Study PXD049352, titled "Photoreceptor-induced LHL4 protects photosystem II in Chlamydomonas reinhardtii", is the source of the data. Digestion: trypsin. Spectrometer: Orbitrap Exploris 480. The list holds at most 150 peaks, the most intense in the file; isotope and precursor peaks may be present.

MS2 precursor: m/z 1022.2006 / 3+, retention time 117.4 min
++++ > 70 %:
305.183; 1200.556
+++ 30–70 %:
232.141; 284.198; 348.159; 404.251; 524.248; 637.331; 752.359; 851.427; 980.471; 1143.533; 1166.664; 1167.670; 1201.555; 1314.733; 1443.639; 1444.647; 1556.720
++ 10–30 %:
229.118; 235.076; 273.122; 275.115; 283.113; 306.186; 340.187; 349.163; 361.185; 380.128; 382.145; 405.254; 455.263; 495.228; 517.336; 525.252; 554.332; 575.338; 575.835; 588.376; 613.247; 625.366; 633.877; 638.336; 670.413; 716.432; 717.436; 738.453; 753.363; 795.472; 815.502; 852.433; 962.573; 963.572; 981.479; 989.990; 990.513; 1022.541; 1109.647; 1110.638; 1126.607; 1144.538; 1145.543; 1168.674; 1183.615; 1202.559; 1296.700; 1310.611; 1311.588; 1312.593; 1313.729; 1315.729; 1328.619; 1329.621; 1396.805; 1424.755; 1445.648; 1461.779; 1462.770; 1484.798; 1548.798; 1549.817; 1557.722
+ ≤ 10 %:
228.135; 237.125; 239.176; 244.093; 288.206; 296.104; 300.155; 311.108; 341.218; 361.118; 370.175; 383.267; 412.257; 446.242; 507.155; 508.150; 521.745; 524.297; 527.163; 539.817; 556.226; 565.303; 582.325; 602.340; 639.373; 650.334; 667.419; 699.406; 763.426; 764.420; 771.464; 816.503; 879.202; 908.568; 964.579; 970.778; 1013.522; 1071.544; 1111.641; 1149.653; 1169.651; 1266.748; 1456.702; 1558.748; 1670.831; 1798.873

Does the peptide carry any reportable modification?
No, none to report.

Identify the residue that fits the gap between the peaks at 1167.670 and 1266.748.
The interval measures 99.078 and matches valine (V), residue mass 99.068.

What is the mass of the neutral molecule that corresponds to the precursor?
The expression (m/z − 1.00728) × 3 evaluates to 3063.580 Da.

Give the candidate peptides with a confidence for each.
{"VAIVGGGLAGLSTAVELLDQGYEVDIYEGR": 0.99}

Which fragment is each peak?
y2 232.141 | y3 361.185 | y4 524.248 | y5 637.331 | y6 752.359 | y7 851.427 | y8 980.471 | y9 1143.533 | y10 1200.556 | y11 1328.619 | y12 1443.639 | y13 1556.720 | y15 1798.873 | b3 284.198 | b4 383.267 | b7 554.332 | b8 667.419 | b9 738.453 | b10 795.472 | b11 908.568 | b14 1167.670 | b15 1266.748 | y11-18 1310.611 | y11-17 1311.588 | b14-18 1149.653 | int(GGL) 228.135 | int(VE) 229.118 | int(DQ) 244.093 | int(AVE) 300.155 | int(AIVG) 341.218 | y4 13C 525.252 | y5 13C 638.336 | y6 13C 753.363 | y7 13C 852.433 | y8 13C 981.479 | y9 13C 1144.538 | y9 13C2 1145.543 | b14 13C 1168.674 | y10 13C 1201.555 | y10 13C2 1202.559 | y11-17 13C 1312.593 | y11 13C 1329.621 | y12 13C 1444.647 | y12 13C2 1445.648 | y13 13C 1557.722